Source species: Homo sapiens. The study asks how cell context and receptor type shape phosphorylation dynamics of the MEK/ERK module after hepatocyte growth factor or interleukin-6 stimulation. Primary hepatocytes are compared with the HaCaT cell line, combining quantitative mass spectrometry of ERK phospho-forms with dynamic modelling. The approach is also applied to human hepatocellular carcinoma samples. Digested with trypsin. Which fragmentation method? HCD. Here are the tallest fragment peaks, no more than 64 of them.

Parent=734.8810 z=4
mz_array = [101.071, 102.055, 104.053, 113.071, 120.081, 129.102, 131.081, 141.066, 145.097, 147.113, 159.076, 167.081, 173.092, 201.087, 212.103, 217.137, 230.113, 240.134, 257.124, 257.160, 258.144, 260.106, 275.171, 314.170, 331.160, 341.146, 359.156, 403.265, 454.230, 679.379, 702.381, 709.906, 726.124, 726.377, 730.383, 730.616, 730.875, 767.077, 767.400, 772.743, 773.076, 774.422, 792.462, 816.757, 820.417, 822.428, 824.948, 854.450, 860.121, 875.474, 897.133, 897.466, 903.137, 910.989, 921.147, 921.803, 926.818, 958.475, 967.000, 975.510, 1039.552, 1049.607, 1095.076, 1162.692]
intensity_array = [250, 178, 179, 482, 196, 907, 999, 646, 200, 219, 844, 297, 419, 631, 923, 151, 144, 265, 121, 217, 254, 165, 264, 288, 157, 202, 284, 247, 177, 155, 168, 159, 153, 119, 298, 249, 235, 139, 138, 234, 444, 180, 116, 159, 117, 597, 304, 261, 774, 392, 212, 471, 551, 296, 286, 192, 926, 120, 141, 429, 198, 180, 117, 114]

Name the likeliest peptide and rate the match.
1) GTAELMQQKEATTEQQLKELFEKQK 99%

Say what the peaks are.
ion	m/z
imm(Q)	101.071
imm(E)	102.055
imm(M)	104.053
imm(F)	120.081
y1-H2O	129.102
a2	131.081
b2-H2O	141.066
internal-TA-CO	145.097
y1	147.113
b2	159.076
internal-TA	173.092
internal-AE	201.087
b3-H2O	212.103
b3	230.113
internal-QQ	257.124
y2-H2O	257.160
y2-NH3	258.144
internal-MQ	260.106
y2	275.171
internal-AEL	314.170
a4	331.160
b4-H2O	341.146
b4	359.156
y3	403.265
b5-H2O	454.230
y5	679.379
y11++	709.906
precursor-H2O++++	730.383
precursor-NH3++++	730.616
y12++	774.422
y6	792.462
y20+++	822.428
y13++	824.948
y21+++	860.121
y14++	875.474
y22+++	903.137
y15++	910.989
y23+++	926.818
y16-NH3++	967.000
y16++	975.510
y17++	1039.552
y8	1049.607
y18-NH3++	1095.076
y9	1162.692

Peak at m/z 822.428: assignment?
m/z 822.428 = y20+++; the last 20 residues (MQQKEATTEQQLKELFEKQK), charge 3+.

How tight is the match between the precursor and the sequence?
The error is -0.4 ppm, given a calculated m/z of 734.8813.

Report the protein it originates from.
Betaine--homocysteine S-methyltransferase 1 (BHMT, Q93088), residues 378 to 402.